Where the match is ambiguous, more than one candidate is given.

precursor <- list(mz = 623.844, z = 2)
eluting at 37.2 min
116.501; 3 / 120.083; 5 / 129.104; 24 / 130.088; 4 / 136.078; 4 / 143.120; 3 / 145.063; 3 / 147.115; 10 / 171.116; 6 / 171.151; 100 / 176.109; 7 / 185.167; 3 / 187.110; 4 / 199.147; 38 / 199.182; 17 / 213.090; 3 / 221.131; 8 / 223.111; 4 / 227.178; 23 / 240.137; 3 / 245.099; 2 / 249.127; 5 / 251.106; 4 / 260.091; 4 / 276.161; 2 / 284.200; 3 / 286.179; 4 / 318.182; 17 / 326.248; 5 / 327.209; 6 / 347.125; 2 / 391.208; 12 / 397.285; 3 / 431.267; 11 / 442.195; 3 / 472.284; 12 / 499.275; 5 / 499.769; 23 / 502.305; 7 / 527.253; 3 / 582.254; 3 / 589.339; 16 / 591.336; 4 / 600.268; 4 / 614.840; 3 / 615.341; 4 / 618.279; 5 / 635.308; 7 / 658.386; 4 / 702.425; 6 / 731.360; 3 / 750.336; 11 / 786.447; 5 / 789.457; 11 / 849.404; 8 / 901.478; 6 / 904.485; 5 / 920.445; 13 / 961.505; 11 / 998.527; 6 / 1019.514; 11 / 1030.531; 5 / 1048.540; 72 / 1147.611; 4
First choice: VVSGDSLSAIGNK (99%)
Mods: none
Elemental formula: C52H91N15O20
Monoisotopic mass: 1245.6565 Da
Intensity explained: 60%
Cleavages seen: 11 of 12
Protein match: Uncharacterized protein (CKN69_01015, A0A7Z8D1Q5)
Position in protein: 320-332
Taxon: Carnobacterium divergens
Marked peaks: 147.12 is y1 +K | 318.18 is y3 +GN | 431.27 is y4 +I | 502.31 is y5 +A | 589.34 is y6 +S | 702.43 is y7 +L | 789.46 is y8 +S | 904.49 is y9 +D | 961.51 is y10 +G | 1048.54 is y11 +S | 1147.61 is y12 +V | 199.15 is b2 +VV | 286.18 is b3 +S | 129.10 is y1-H2O | 130.09 is y1-NH3 | 1030.53 is y11-H2O | 527.25 is b6-H2O | 171.15 is a2 | 614.84 is parent-H2O 2+ | 143.12 is internal-IG-CO | 145.06 is internal-SG | 171.12 is internal-IG | 187.11 is internal-VS | 260.09 is internal-SGD | 347.13 is internal-SGDS | 615.34 is parent-H2O 2+ 13C

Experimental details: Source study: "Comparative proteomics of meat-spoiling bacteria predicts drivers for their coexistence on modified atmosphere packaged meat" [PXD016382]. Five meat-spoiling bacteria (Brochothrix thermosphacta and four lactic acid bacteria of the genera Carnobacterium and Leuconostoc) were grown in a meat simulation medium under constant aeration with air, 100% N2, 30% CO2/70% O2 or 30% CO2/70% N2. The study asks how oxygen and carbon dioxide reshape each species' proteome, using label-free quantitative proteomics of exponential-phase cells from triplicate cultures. Conditions of this sample: material: bacterial cells; medium: meat simulation medium; time: exponential growth phase. Proteins were digested with trypsin. Fragmentation: HCD; instrument: Q Exactive HF-X.